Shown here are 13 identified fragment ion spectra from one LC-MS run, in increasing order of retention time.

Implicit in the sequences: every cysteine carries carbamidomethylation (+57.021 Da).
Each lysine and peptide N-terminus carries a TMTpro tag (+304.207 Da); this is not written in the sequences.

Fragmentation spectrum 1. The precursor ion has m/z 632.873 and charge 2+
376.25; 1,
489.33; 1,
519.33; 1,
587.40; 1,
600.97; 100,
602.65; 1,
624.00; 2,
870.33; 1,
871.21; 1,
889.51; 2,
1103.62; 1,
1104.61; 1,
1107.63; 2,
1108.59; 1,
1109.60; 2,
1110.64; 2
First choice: ALGVNAM(ox)LR (0.90)
Modified residues: oxidation on M7; Calculated monoisotopic mass: 1263.7294 Da; Backbone bonds with an ion: 0 of 8; Protein's organism: Homo sapiens
Peak identities: nothing assigned

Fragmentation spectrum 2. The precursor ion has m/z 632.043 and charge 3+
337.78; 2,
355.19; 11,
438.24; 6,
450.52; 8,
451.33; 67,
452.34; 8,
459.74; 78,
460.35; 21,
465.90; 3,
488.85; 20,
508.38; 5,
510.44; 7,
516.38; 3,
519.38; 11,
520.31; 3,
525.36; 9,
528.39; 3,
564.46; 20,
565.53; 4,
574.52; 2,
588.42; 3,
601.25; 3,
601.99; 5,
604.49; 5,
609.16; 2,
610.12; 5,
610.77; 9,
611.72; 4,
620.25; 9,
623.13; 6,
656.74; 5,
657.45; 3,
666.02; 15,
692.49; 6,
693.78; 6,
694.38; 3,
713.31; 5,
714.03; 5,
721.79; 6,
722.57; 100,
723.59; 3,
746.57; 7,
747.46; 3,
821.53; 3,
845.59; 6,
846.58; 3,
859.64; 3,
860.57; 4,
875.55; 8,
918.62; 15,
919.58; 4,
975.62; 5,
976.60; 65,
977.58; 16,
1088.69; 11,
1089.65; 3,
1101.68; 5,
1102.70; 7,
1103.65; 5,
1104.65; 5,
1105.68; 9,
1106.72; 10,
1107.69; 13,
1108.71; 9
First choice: TLLNETPEQIK (0.99)
Modified residues: only the fixed ones; Calculated monoisotopic mass: 1893.1068 Da; Backbone bonds with an ion: 8 of 10; Protein's organism: Homo sapiens
Peak identities: y1 (451.33), y1 isotope (452.34), y5^2 (459.74), b6^2 (488.85), y6^2 (510.44), b2 (519.38), b2 isotope (520.31), y2 (564.46), y2 isotope (565.53), b8^2 (601.99), a3 (604.49), b9^2 (666.02), y3 (692.49), b10^2 (722.57), b4 (746.57), b4 isotope (747.46), y4 (821.53), b5 (875.55), y5 (918.62), y5 isotope (919.58), b6 (976.60), b6 isotope (977.58)

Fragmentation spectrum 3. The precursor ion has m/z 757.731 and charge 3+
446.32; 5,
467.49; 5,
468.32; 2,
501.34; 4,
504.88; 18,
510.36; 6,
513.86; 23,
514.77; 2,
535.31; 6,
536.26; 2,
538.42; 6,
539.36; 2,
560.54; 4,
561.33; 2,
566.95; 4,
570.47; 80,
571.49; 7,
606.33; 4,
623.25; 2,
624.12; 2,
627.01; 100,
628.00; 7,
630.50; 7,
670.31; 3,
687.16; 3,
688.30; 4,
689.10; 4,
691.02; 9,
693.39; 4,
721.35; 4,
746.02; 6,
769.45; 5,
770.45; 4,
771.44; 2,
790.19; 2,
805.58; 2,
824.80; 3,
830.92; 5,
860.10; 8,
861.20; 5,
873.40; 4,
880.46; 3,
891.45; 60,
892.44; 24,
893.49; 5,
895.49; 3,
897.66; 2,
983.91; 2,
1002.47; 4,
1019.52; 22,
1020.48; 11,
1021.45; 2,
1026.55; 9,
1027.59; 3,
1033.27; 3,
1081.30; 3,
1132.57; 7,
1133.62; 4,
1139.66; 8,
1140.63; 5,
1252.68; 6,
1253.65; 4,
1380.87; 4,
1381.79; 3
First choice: ATFSDSLLIQPTSAGSTDR (0.99)
Modified residues: only the fixed ones; Calculated monoisotopic mass: 2270.1715 Da; Backbone bonds with an ion: 6 of 18; Protein's organism: Homo sapiens
Peak identities: y9^2 (446.32), y10^2 (510.36), b7^2 (513.86), y5 (535.31), y5 isotope (536.26), y11^2 (566.95), b8^2 (570.47), y6 (606.33), b9^2 (627.01), b10^2 (691.02), y9-H2O (873.40), y9 (891.45), y9 isotope (892.44), b6-H2O (895.49), y10 (1019.52), y10 isotope (1020.48), b7 (1026.55), b7 isotope (1027.59), y11 (1132.57), y11 isotope (1133.62), b8 (1139.66), b8 isotope (1140.63), b9 (1252.68), b9 isotope (1253.65), b10 (1380.87), b10 isotope (1381.79)

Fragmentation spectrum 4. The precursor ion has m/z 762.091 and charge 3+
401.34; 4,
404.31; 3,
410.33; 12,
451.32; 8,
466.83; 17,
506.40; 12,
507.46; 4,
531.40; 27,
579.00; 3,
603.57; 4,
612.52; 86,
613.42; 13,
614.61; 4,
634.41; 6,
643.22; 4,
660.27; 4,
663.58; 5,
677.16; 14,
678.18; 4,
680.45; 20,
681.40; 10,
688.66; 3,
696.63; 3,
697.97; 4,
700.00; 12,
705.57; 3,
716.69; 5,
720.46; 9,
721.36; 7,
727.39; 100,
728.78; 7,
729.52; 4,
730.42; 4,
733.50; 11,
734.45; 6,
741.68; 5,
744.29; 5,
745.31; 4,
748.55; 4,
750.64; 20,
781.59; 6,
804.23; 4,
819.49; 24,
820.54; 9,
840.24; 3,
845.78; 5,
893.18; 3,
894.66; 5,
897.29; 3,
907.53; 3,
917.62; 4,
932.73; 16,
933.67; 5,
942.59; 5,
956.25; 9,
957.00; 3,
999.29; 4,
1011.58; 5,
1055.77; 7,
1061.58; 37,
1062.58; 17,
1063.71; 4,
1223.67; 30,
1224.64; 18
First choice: QTWVLEPDPGQGTAVLLR (0.90)
Modified residues: only the fixed ones; Calculated monoisotopic mass: 2283.2548 Da; Backbone bonds with an ion: 9 of 17; Protein's organism: Homo sapiens
Peak identities: y3 (401.34), b4^2 (410.33), b5^2 (466.83), y10^2 or a2 (506.40), b6^2 (531.40), y12^2 (612.52), y13^2 or b9-H2O^2 (677.16), b3 (720.46), y7 (729.52), y14^2 (733.50), b4 (819.49), b4 isotope (820.54), b14^2 (893.18), b15^2 (942.59), y10 (1011.58), b17^2 (1055.77), b6 (1061.58), b6 isotope (1062.58), y12 (1223.67), y12 isotope (1224.64)

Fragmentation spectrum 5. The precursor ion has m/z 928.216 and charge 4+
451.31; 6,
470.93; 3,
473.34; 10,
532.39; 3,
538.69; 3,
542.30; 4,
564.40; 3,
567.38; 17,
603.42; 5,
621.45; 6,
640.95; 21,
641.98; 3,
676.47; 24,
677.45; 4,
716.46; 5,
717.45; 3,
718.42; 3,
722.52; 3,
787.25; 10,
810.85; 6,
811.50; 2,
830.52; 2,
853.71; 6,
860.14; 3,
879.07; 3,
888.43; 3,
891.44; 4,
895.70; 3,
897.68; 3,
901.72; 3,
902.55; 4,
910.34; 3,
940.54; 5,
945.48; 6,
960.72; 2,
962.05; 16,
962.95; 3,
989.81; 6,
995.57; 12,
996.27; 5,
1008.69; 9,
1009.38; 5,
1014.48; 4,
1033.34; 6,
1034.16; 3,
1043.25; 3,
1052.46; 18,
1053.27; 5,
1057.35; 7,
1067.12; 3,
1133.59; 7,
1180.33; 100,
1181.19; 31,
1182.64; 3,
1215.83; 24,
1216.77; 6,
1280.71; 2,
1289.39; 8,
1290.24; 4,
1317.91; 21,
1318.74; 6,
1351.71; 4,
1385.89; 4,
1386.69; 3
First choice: VQALNDMGFAPEPAVVMGHSGEDLPMVAPGNVR (0.90)
Modified residues: only the fixed ones; Calculated monoisotopic mass: 3708.8387 Da; Backbone bonds with an ion: 11 of 32; Protein's organism: Homo sapiens
Peak identities: b6^2 (473.34), b2 (532.39), y5 (542.30), b8^2 (567.38), b3 (603.42), b9^2 (640.95), b10^2 (676.47), b4 (716.46), b4 isotope (717.45), y23^3 (787.25), b5 (830.52), y9 (940.54), b6 (945.48), b8 (1133.59), y23^2 (1180.33), y24^2 (1215.83), y25^2 (1289.39), y26^2 (1317.91), b10 (1351.71), b24^2 (1385.89)

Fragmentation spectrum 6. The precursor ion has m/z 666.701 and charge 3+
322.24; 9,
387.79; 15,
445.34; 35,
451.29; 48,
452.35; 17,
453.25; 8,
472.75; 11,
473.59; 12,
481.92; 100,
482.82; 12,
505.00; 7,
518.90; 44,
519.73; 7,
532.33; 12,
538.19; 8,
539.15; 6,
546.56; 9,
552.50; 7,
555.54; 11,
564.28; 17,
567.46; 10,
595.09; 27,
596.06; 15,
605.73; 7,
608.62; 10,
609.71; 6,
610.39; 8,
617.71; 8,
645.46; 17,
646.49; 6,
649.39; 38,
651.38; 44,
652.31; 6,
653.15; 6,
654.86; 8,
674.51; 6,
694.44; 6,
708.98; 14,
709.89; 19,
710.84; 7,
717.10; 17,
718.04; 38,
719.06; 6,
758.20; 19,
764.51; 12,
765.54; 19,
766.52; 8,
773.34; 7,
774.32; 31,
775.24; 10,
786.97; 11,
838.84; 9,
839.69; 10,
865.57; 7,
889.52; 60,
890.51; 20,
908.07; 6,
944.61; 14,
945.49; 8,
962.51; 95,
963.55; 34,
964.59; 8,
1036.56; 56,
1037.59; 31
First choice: QVLEDFPTISLEFR (0.99)
Modified residues: only the fixed ones; Calculated monoisotopic mass: 1997.0794 Da; Backbone bonds with an ion: 10 of 13; Protein's organism: Homo sapiens
Peak identities: y2 (322.24), y3 (451.29), y3 isotope (452.35), y8-H2O^2 (472.75), y8^2 (481.92), b6^2 (518.90), b2 (532.33), y9^2 (555.54), y4 (564.28), b7^2 (567.46), b8^2 (617.71), b3 (645.46), b3 isotope (646.49), y5 (651.38), y5 isotope (652.31), b9^2 (674.51), b10-H2O^2 (708.98), b10^2 (718.04), y6 (764.51), b11-H2O^2 (765.54), b12^2 (838.84), y7 (865.57), b5 (889.52), b5 isotope (890.51), y8 (962.51), y8 isotope (963.55), b6 (1036.56), b6 isotope (1037.59)

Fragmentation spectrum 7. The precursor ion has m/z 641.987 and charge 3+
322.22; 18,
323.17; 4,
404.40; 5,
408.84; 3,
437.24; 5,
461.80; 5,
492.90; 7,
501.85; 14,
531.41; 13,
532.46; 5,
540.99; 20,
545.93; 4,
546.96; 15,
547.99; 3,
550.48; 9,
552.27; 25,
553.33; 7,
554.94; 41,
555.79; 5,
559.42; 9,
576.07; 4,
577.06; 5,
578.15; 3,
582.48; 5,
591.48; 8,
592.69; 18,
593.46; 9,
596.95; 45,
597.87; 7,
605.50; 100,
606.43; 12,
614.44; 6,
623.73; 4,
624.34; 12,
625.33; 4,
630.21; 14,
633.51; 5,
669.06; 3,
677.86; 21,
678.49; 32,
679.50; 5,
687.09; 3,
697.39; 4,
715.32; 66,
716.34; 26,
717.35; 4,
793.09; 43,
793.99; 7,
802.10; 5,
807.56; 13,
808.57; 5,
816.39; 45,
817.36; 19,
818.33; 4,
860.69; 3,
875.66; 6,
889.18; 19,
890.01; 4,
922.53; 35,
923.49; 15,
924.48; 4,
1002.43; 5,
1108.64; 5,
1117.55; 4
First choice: LLFEDWTYDDFR (0.99)
Modified residues: only the fixed ones; Calculated monoisotopic mass: 1922.9375 Da; Backbone bonds with an ion: 9 of 11; Protein's organism: Homo sapiens
Peak identities: y2 (322.22), y6^2 (408.84), y3 (437.24), y7^2 (501.85), b2 (531.41), b2 isotope (532.46), y8-H2O^2 (550.48), y4 (552.27), y4 isotope (553.33), b6^2 (554.94), y8^2 (559.42), b7^2 (605.50), y9^2 (623.73), b8-H2O^2 (677.86), b3 (678.49), b3 isotope (679.50), y5 (715.32), y5 isotope (716.34), b10-H2O^2 (793.09), b10^2 (802.10), b4 (807.56), b4 isotope (808.57), y6 (816.39), y6 isotope (817.36), b5 (922.53), b5 isotope (923.49), y7 (1002.43), b6 (1108.64), y8 (1117.55)

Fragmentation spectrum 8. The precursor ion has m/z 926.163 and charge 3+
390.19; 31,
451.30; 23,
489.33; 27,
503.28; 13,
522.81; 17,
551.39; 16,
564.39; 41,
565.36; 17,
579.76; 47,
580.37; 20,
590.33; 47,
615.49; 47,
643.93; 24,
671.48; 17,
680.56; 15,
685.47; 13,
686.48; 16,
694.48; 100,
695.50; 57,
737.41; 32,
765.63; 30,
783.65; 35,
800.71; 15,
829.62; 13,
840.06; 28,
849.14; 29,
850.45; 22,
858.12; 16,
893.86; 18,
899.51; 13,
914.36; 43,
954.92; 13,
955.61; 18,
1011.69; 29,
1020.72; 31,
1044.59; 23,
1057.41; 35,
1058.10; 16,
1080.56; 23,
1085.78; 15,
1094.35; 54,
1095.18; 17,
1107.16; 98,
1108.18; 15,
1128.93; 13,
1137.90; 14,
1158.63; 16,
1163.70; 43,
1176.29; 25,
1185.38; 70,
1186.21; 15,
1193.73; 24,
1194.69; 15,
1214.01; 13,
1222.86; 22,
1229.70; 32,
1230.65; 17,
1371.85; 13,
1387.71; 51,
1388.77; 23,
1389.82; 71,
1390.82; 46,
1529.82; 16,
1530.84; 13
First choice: LAPEEEAGGAGTPVITEIFSLGGTR (0.99)
Modified residues: only the fixed ones; Calculated monoisotopic mass: 2775.4615 Da; Backbone bonds with an ion: 14 of 24; Protein's organism: Homo sapiens
Peak identities: y4 (390.19), b2 (489.33), y5 (503.28), y6 (590.33), b10^2 (615.49), b12-H2O^2 (685.47), b12^2 (694.48), y7 (737.41), b14-H2O^2 (783.65), y17-H2O^2 (829.62), b15-H2O^2 (840.06), b15^2 (849.14), y8 (850.45), y18-H2O^2 (858.12), b16^2 (899.51), b18-H2O^2 (1011.69), b18^2 (1020.72), b7 (1044.59), y10 (1080.56), b19^2 (1094.35), b20^2 (1137.90), b9 (1158.63), b21-H2O^2 (1185.38), y11 (1193.73), y11 isotope (1194.69), b22^2 (1222.86), b10 (1229.70), b10 isotope (1230.65), b12 (1387.71), b12 isotope (1388.77), y13 (1389.82), y13 isotope (1390.82), y15-H2O (1529.82), y15-H2O isotope (1530.84)

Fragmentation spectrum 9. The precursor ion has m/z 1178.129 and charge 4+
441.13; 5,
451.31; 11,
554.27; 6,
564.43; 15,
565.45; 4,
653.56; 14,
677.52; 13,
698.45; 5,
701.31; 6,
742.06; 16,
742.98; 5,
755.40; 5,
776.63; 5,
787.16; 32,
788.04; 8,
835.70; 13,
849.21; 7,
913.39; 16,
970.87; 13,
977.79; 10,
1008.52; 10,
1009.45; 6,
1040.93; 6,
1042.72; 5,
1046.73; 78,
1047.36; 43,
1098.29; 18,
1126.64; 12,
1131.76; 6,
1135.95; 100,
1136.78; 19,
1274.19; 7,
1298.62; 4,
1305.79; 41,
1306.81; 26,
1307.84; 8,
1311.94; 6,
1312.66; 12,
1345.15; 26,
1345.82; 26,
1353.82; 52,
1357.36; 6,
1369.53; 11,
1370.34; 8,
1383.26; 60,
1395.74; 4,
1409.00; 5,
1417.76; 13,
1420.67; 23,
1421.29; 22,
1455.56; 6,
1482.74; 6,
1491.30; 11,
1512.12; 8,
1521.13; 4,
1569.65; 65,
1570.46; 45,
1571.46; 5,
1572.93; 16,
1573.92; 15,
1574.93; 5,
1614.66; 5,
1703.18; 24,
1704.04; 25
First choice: FLELGKEEDFHPELESLDGDLDPGLPSTEDVILK (0.90)
Modified residues: only the fixed ones; Calculated monoisotopic mass: 4708.4833 Da; Backbone bonds with an ion: 12 of 33; Protein's organism: Homo sapiens
Peak identities: y1 (451.31), y2 (564.43), y9^2 (653.56), y3 (677.52), y4 (776.63), y12^2 (787.16), b9^2 (835.70), b18^3 (913.39), b20^3 (970.87), b11^2 (977.79), b21^3 or y25-H2O^3 (1008.52), b22^3 (1046.73), b24^3 (1098.29), b25^3 (1135.95), y9 (1305.79), y9 isotope (1306.81), b17^2 (1311.94), b31^3 (1345.15), b18^2 (1369.53), b7-NH3 (1409.00), b33^3 (1420.67), b20^2 (1455.56), b21^2 or y25-H2O^2 (1512.12), y25^2 (1521.13), b22^2 (1569.65), y12 (1572.93), y12 isotope (1573.92), b25^2 (1703.18)

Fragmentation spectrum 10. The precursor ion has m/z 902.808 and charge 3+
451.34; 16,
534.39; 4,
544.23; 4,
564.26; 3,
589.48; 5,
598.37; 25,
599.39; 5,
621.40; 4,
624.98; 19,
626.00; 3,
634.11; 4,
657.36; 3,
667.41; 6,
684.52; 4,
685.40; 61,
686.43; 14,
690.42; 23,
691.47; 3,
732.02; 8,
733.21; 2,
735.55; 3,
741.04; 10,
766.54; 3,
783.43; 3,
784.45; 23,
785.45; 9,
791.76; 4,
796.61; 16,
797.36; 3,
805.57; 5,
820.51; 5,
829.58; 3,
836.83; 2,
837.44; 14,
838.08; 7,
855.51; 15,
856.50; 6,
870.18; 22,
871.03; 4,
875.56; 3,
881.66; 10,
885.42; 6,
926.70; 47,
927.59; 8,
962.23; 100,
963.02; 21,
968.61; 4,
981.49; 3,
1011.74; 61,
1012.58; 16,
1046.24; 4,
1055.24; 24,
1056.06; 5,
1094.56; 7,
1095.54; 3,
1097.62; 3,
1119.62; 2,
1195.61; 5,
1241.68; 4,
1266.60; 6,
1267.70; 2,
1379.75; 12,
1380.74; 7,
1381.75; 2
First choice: SEMEEALTAITEELAVSM(ox)K (0.99)
Modified residues: oxidation on M18; Calculated monoisotopic mass: 2705.4000 Da; Backbone bonds with an ion: 13 of 18; Protein's organism: Homo sapiens
Peak identities: y1 (451.34), y2 (598.37), y2 isotope (599.39), b9-H2O^2 (624.98), y3-H2O (667.41), y3 (685.40), y3 isotope (686.43), b10^2 (690.42), b11^2 (741.04), y4-H2O (766.54), y4 (784.45), y4 isotope (785.45), b12-H2O^2 (796.61), b12^2 (805.57), y5-H2O (837.44), y5 (855.51), y5 isotope (856.50), b13^2 (870.18), b14^2 (926.70), b15^2 (962.23), y6 (968.61), b6 (981.49), b16^2 (1011.74), b17^2 (1055.24), b7 (1094.56), b7 isotope (1095.54), y7 (1097.62), b8 (1195.61), b9 (1266.60), b9 isotope (1267.70), b10 (1379.75), b10 isotope (1380.74)

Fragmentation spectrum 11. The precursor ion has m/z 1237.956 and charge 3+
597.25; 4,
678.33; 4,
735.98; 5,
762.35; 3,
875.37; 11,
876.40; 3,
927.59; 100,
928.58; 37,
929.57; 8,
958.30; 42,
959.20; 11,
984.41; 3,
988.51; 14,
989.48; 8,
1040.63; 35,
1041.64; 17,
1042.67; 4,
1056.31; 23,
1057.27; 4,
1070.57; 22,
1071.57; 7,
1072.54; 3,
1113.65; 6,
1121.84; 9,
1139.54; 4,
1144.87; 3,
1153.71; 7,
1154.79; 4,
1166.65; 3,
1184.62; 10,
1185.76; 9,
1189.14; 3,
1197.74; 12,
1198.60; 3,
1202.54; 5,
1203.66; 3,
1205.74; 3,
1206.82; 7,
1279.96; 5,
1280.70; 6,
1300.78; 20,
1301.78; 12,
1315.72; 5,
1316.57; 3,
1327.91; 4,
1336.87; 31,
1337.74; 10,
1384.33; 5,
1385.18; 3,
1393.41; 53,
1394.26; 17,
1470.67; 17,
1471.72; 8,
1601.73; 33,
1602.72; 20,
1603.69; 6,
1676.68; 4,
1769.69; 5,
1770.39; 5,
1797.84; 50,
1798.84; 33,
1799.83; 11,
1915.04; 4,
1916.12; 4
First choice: QM(ox)STSEELDEMPVPDSESVFIIPGSVLLWR (0.90)
Modified residues: oxidation on M2; Calculated monoisotopic mass: 3710.8384 Da; Backbone bonds with an ion: 8 of 29; Protein's organism: Homo sapiens
Peak identities: y8 (927.59), y8 isotope (928.58), y17^2 (958.30), b6 (984.41), y9 (1040.63), y9 isotope (1041.64), y19^2 (1056.31), y20^2 (1121.84), y10 (1153.71), y10 isotope (1154.79), b19-H2O^2 (1197.74), y11 (1300.78), y11 isotope (1301.78), b21^2 (1336.87), b22-H2O^2 (1384.33), b22^2 (1393.41), b10 (1470.67), b10 isotope (1471.72), b11 (1601.73), b11 isotope (1602.72), b13 (1797.84), b13 isotope (1798.84), y17 (1915.04), y17 isotope (1916.12)

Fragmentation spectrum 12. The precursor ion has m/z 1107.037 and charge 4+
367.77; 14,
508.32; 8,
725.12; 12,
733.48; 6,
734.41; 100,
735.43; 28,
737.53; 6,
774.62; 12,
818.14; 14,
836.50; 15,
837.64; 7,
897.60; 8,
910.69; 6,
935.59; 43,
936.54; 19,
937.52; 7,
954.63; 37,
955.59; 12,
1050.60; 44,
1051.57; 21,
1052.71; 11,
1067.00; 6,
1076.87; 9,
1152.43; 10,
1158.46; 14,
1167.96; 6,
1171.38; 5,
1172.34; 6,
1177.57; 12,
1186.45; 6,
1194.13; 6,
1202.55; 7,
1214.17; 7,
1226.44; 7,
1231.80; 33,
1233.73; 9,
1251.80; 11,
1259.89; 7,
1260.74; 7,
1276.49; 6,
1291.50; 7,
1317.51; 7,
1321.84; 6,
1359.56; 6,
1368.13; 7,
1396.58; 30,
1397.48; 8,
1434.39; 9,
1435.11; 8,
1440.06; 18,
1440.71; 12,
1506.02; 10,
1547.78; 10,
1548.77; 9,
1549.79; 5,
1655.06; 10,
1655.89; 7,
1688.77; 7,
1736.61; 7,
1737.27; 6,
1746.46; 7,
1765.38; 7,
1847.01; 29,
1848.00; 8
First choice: FVEGVVDPEDGVSGTDFDYSVSNFVDNLYGYPEGK (0.90)
Modified residues: only the fixed ones; Calculated monoisotopic mass: 4424.1146 Da; Backbone bonds with an ion: 15 of 34; Protein's organism: Homo sapiens
Peak identities: y4^2 (367.77), y2 (508.32), b11^2 (725.12), y4 (734.41), y4 isotope (735.43), b4 (737.53), b12^2 (774.62), b13^2 (818.14), b5 (836.50), b5 isotope (837.64), y5 (897.60), y13^2 (910.69), b6 (935.59), y6 (954.63), y6 isotope (955.59), b7 (1050.60), b7 isotope (1051.57), y21^2 (1368.13), y22^2 (1396.58), b24^2 (1434.39), y23^2 (1440.06), b12 (1547.78), b12 isotope (1548.77), b28^2 (1655.06)

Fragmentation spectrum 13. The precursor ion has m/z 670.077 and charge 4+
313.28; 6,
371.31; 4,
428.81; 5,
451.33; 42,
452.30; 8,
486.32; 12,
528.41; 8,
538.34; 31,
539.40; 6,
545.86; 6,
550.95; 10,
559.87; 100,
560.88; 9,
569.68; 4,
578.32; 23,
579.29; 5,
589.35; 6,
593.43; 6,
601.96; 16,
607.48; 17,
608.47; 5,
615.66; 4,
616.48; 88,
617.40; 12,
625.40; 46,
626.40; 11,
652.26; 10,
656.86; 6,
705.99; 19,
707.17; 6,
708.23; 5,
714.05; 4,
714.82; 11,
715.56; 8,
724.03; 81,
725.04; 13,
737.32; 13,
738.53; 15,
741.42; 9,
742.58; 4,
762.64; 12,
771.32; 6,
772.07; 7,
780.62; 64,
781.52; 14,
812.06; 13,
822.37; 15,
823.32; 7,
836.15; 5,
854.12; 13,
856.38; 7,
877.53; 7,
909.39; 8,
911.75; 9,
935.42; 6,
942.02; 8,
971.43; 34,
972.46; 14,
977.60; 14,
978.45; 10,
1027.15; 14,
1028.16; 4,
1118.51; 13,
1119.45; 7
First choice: GSEYDDFLDEFMEAVSSK (0.99)
Modified residues: only the fixed ones; Calculated monoisotopic mass: 2676.2762 Da; Backbone bonds with an ion: 14 of 17; Protein's organism: Homo sapiens
Peak identities: y3^2 (313.28), y1 (451.33), y1 isotope (452.30), b6^2 (486.32), y7^2 (528.41), y2 (538.34), y2 isotope (539.40), b7^2 (559.87), b3 (578.32), b3 isotope (579.29), y8^2 (601.96), b8^2 (616.48), y3 (625.40), y3 isotope (626.40), y10-H2O^2 (714.82), y10^2 (724.03), b10^2 (738.53), b4 (741.42), b4 isotope (742.58), y11^2 (780.62), b11^2 (812.06), y12^2 (854.12), b5 (856.38), b12^2 (877.53), y13^2 (911.75), b13^2 (942.02), b6 (971.43), b6 isotope (972.46), b14^2 (977.60), b15^2 (1027.15), b7 (1118.51), b7 isotope (1119.45)

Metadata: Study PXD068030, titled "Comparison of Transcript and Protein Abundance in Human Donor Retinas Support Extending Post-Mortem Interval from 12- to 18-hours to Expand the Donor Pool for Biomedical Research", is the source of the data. The sample originates from Homo sapiens. The study tested whether extending the post-mortem interval from 12 to 18 hours changes transcript and protein abundance in human donor retinas. Paired eyes from 7 donors were used: the right eye retina was preserved at 12 hours and the left eye at 18 hours. Proteins were measured by TMTpro 16-plex quantitative proteomics, with all samples in one multiplex split into high-pH fractions. Experimental condition: material: retina (macular punch inferior to fovea); mixed in multiplex: post-mortem interval 12 h and 18 h, 7 donors; fraction: high pH fraction 27% acetonitrile. The proteins had been digested by trypsin. Fragmentation: CID; instrument: Orbitrap Eclipse. Fragment tolerance: 0.5 m/z.